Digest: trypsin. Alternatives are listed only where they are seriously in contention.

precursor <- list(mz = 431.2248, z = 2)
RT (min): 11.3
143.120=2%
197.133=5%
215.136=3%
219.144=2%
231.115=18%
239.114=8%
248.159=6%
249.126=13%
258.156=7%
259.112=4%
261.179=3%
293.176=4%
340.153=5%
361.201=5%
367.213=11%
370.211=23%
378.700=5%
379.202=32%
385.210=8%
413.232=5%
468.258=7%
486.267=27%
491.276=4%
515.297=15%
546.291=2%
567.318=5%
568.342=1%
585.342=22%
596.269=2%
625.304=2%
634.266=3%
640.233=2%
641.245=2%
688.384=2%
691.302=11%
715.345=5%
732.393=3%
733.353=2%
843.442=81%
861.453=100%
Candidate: EFVTHTK (confidence 99%)
PTMs: none
Chemical formula: C39H60N10O12
Explained intensity: 47%
Order taken from the database: none
What each peak is:
mz,ion
248.159,y2+
249.126,a2+
259.112,b2-H2O+
293.176,y5++
367.213,y3-H2O+
385.210,y3+
468.258,y4-H2O+
486.267,y4+
567.318,y5-H2O+
585.342,y5+
596.269,b5-H2O+
715.345,b6+
732.393,y6+
861.453,p+